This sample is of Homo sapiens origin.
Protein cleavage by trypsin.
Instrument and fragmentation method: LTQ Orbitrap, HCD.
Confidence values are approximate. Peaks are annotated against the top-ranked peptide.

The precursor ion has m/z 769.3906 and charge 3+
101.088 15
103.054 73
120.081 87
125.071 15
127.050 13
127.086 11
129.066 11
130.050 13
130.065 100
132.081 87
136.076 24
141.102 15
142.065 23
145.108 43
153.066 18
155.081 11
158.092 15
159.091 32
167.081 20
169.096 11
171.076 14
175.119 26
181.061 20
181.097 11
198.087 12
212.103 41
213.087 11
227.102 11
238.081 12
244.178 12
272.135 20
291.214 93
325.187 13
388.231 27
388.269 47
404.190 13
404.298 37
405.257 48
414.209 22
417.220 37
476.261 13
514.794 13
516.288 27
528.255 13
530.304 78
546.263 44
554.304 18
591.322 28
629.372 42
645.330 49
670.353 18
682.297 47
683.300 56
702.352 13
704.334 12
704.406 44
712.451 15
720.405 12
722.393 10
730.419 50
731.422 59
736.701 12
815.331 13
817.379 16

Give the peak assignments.
291.214 (y1), 405.257 (y2), 591.322 (y3), 704.406 (y4), 514.794 (y7 2+), 546.263 (b4), 645.330 (b5), 702.352 (b6), 817.379 (b7), 388.231 (y2-NH3), 414.209 (b3-H2O), 528.255 (b4-H2O), 325.187 (internal PNI), 120.081 (F immonium), 145.108 (intact tag)

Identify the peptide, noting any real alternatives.
[+144.1021]-DATNVGDEGGFAPNILE[+57.0215]NK[+144.1021]
Estimated confidence: very likely, 90%
Other possibilities: none close